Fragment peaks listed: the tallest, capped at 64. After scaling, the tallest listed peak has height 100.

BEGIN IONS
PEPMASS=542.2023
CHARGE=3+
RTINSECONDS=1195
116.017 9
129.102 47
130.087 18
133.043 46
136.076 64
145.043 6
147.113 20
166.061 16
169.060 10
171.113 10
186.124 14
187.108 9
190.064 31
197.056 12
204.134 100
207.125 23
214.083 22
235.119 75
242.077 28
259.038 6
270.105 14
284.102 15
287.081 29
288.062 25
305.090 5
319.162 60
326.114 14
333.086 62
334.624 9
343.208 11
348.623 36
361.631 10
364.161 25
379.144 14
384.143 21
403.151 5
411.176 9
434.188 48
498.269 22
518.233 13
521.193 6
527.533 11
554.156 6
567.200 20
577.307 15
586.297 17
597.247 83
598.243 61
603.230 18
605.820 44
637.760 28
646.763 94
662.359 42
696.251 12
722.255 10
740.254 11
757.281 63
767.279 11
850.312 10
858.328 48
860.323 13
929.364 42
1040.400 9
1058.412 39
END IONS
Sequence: [Carbamidomethyl]-C[Carbamidomethyl]DPHEATC[Carbamidomethyl]YDDGK
Probability correct: 50%
Lower-ranked matches: C[Carbamidomethyl]D[Carbamidomethyl]PHEATC[Carbamidomethyl]YDDGK, 40%
The doubt is over which residue is modified.
Neutral mass: 1623.585 Da
Fragment matches (best match):
m/z 129.102: y1-H2O
m/z 130.087: y1-NH3
m/z 133.043: immonium C(cam)
m/z 136.076: immonium Y
m/z 147.113: y1
m/z 186.124: y2-H2O
m/z 187.108: y2-NH3
m/z 190.064: a1
m/z 204.134: y2
m/z 207.125: internal PH-CO
m/z 235.119: internal PH
m/z 284.102: b4^2
m/z 305.090: a2
m/z 319.162: y3
m/z 333.086: b2
m/z 348.623: b5^2
m/z 364.161: internal PHE
m/z 379.144: y6^2
m/z 384.143: b6^2
m/z 434.188: y4
m/z 521.193: y9-NH3^2
m/z 554.156: internal C[Carbamidomethyl]YDD
m/z 567.200: b4
m/z 597.247: y5
m/z 598.243: y10^2
m/z 637.760: y11-H2O^2
m/z 646.763: y11^2
m/z 740.254: y6-NH3
m/z 757.281: y6
m/z 767.279: b6
m/z 850.312: b7-H2O
m/z 858.328: y7
m/z 929.364: y8
m/z 1040.400: y9-H2O
m/z 1058.412: y9

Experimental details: Species sampled: Homo sapiens. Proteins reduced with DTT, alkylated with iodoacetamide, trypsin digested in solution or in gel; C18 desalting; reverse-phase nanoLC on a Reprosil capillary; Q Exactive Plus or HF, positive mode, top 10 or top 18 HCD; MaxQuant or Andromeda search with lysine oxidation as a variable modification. The digest was prepared with trypsin. Fragmentation by HCD.